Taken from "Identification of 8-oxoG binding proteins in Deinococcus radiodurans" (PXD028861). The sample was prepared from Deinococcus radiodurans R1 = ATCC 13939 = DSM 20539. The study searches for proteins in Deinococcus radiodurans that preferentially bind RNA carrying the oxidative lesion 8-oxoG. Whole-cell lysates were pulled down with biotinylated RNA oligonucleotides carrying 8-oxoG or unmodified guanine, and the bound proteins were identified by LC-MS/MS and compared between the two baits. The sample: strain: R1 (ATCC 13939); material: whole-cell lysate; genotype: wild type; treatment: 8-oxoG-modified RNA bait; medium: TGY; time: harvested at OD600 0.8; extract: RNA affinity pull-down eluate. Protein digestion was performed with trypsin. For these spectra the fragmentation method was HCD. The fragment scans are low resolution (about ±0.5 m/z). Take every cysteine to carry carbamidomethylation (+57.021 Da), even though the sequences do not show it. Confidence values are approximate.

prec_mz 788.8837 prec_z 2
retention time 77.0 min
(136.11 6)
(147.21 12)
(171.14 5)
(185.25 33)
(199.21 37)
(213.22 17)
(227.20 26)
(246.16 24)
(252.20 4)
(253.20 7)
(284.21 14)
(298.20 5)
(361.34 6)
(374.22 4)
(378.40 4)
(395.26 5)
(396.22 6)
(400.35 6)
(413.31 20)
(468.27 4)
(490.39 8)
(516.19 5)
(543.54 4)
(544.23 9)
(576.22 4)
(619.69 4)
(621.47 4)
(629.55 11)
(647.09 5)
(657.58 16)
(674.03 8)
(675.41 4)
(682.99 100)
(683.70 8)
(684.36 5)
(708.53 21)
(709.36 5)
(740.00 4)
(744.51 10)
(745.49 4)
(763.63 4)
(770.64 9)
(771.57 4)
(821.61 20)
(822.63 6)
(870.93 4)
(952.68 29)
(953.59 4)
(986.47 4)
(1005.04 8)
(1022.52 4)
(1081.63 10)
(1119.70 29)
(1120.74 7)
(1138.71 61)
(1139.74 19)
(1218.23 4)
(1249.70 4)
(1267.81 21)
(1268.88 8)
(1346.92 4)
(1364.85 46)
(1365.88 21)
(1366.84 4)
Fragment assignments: 147.21 y1, 361.34 y3, 490.39 y4, 621.47 y5, 708.53 y6, 821.61 y7, 952.68 y8, 1081.63 y9, 1138.71 y10, 1267.81 y11, 1364.85 y12, 682.99 y12(2+), 213.22 b2, 1249.70 y11-18, 1346.92 y12-18, 185.25 a2, 709.36 y6 M+1, 822.63 y7 M+1, 953.59 y8 M+1, 1139.74 y10 M+1, 1268.88 y11 M+1, 1365.88 y12 M+1
Top hit: VIPEGEMLSMEDVK
Probability: 99%
PTMs: none; Chemical formula: C67H113N15O24S2; Bond coverage: 11 of 13; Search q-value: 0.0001; Protein match: DNA-directed RNA polymerase subunit beta' (rpoC, Q9RVW0); Residues: 1178-1191; Neutral mass: 1575.753 Da; Order not shown by the fragments: V1-I2, D12-V13